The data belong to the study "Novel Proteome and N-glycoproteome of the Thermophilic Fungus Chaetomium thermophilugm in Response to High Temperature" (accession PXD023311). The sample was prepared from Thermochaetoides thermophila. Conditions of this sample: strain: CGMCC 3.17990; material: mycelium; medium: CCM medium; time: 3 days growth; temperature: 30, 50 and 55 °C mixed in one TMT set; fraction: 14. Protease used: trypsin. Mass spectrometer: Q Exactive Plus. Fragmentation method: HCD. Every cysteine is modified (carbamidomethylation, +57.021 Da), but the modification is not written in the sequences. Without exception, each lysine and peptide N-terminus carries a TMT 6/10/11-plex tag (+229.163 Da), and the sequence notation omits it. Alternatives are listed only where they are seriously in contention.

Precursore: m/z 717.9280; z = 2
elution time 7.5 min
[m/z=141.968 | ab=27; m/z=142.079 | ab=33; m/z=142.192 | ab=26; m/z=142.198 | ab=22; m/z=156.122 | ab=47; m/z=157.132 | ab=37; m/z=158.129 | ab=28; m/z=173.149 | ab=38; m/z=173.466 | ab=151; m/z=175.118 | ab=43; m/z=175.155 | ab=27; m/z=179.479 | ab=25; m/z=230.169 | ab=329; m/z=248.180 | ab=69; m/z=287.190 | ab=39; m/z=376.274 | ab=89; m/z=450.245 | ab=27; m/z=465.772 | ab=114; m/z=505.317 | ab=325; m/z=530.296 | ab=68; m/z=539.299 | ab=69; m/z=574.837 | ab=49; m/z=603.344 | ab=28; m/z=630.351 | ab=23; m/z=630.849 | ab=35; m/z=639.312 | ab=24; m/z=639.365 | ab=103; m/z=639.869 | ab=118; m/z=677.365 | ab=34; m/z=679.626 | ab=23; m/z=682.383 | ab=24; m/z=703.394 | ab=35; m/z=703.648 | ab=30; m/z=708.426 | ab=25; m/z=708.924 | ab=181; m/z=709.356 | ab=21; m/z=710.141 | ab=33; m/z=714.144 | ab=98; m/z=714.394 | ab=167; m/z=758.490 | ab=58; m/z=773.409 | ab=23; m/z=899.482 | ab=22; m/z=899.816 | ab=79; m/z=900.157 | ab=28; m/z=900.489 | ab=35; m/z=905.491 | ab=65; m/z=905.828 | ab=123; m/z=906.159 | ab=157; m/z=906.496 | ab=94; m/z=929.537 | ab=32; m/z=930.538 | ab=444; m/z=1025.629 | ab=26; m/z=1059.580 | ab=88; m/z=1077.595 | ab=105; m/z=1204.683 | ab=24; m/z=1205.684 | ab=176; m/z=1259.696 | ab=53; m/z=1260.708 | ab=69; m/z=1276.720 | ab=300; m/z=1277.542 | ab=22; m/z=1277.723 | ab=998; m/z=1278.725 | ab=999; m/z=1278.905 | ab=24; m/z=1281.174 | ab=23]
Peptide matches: {"GGGKGDEK": "75%"}
Precursor neutral mass: 1433.841 Da
Peak identities:
[m/z=141.968 | ab=27 | ion=?; m/z=142.079 | ab=33 | ion=?; m/z=142.192 | ab=26 | ion=?; m/z=142.198 | ab=22 | ion=?; m/z=156.122 | ab=47 | ion=?; m/z=157.132 | ab=37 | ion=?; m/z=158.129 | ab=28 | ion=?; m/z=173.149 | ab=38 | ion=?; m/z=173.466 | ab=151 | ion=?; m/z=175.118 | ab=43 | ion=?; m/z=175.155 | ab=27 | ion=?; m/z=179.479 | ab=25 | ion=?; m/z=230.169 | ab=329 | ion=cleaved tag; m/z=248.180 | ab=69 | ion=?; m/z=287.190 | ab=39 | ion=b(1); m/z=376.274 | ab=89 | ion=y(1); m/z=450.245 | ab=27 | ion=?; m/z=465.772 | ab=114 | ion=b(6)^2+; m/z=505.317 | ab=325 | ion=y(2); m/z=530.296 | ab=68 | ion=b(7)^2+; m/z=539.299 | ab=69 | ion=?; m/z=574.837 | ab=49 | ion=y(7)^2+; m/z=603.344 | ab=28 | ion=?; m/z=630.351 | ab=23 | ion=?; m/z=630.849 | ab=35 | ion=?; m/z=639.312 | ab=24 | ion=?; m/z=639.365 | ab=103 | ion=?; m/z=639.869 | ab=118 | ion=?; m/z=677.365 | ab=34 | ion=y(4); m/z=679.626 | ab=23 | ion=?; m/z=682.383 | ab=24 | ion=?; m/z=703.394 | ab=35 | ion=?; m/z=703.648 | ab=30 | ion=?; m/z=708.426 | ab=25 | ion=?; m/z=708.924 | ab=181 | ion=parent-H2O^2+; m/z=709.356 | ab=21 | ion=?; m/z=710.141 | ab=33 | ion=?; m/z=714.144 | ab=98 | ion=?; m/z=714.394 | ab=167 | ion=?; m/z=758.490 | ab=58 | ion=b(4); m/z=773.409 | ab=23 | ion=?; m/z=899.482 | ab=22 | ion=?; m/z=899.816 | ab=79 | ion=?; m/z=900.157 | ab=28 | ion=?; m/z=900.489 | ab=35 | ion=?; m/z=905.491 | ab=65 | ion=?; m/z=905.828 | ab=123 | ion=?; m/z=906.159 | ab=157 | ion=?; m/z=906.496 | ab=94 | ion=?; m/z=929.537 | ab=32 | ion=?; m/z=930.538 | ab=444 | ion=b(6); m/z=1025.629 | ab=26 | ion=?; m/z=1059.580 | ab=88 | ion=b(7); m/z=1077.595 | ab=105 | ion=?; m/z=1204.683 | ab=24 | ion=?; m/z=1205.684 | ab=176 | ion=?; m/z=1259.696 | ab=53 | ion=?; m/z=1260.708 | ab=69 | ion=?; m/z=1276.720 | ab=300 | ion=?; m/z=1277.542 | ab=22 | ion=?; m/z=1277.723 | ab=998 | ion=?; m/z=1278.725 | ab=999 | ion=?; m/z=1278.905 | ab=24 | ion=?; m/z=1281.174 | ab=23 | ion=?]